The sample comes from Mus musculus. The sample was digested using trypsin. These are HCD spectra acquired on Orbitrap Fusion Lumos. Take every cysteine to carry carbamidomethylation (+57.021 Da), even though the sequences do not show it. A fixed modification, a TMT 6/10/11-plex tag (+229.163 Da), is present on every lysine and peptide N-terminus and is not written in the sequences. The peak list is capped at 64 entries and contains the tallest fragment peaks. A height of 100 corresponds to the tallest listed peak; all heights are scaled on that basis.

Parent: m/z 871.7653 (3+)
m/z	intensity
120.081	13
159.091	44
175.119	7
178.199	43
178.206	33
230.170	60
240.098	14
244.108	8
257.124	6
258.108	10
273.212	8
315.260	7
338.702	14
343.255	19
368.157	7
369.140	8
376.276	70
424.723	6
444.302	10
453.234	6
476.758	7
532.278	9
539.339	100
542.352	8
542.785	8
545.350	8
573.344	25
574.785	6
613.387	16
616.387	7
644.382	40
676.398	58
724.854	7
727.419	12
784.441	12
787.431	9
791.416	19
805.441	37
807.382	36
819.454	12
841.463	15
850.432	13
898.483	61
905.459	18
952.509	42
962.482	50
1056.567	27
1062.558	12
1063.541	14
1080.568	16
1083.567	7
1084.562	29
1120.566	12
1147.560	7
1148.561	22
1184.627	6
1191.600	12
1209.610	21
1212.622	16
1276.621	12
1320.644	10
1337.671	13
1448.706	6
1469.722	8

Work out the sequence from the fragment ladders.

For precursor m/z 871.7653 and charge 3+: neutral mass 2612.274 Da.

y series, read from the C-terminus, starting from water plus a proton (19.018):
y1 376.276: +357.258 = K(+229.16)
y2 539.339: +163.063 = Y
y3 676.398: +137.059 = H
y4 805.441: +129.043 = E
y5 952.509: +147.068 = F
y6 1080.568: +128.059 = Q
y7 1209.610: +129.042 = E
y8 1337.671: +128.061 = Q
Whole peptide (MH+) minus the last y ion: 1275.61 = a gap of unknown composition

In the b series, reading runs from the N-terminus and begins at a proton (1.007):
b1 343.255: +342.248 = L/I with the terminal +229.16
b2 444.302: +101.047 = T
b3 573.344: +129.042 = E
b4 644.382: +71.038 = A
b5 791.416: +147.034 = M(+15.99)
b? 905.459: +114.043 = a mass that would fit N, or G + G
b? 962.482: +57.023 = G
b? 1148.561: +186.079 = W
b? 1276.621: +128.060 = Q

Partial sequence: LTEAM[+15.9949][114.043 Da]GWQQEQFEHYK. I and L are not distinguished.

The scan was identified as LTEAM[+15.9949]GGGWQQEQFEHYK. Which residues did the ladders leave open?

The gap of 114.043 is GG, calculated 114.043.
The whole peptide comes to 2612.274 Da, against 2612.274 measured.

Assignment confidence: confident
Assigned peaks: 376.276 y1, 539.339 y2, 676.398 y3, 338.702 y3(2+), 805.441 y4, 952.509 y5, 476.758 y5(2+), 1080.568 y6, 1209.610 y7, 1337.671 y8, 343.255 b1, 444.302 b2, 573.344 b3, 644.382 b4, 791.416 b5, 905.459 b7, 962.482 b8, 1148.561 b9, 1276.621 b10, 787.431 y4-H2O, 1062.558 y6-H2O, 1063.541 y6-NH3, 532.278 y6-NH3(2+), 1191.600 y7-H2O, 1320.644 y8-NH3, 1448.706 y9-NH3, 724.854 y9-NH3(2+), 727.419 b5-CH4SO, 784.441 b6-CH4SO, 841.463 b7-CH4SO, 898.483 b8-CH4SO, 1084.562 b9-CH4SO, 1212.622 b10-CH4SO, 1469.722 b12-CH4SO, 315.260 a1, 545.350 a3, 616.387 a4, 1120.566 a9, 850.432 p-CH4SO(3+), 240.098 int(QE-H2O), 244.108 int(GW), 257.124 int(QQ), 258.108 int(QE), 120.081 immonium F, 159.091 immonium W, 230.170 intact tag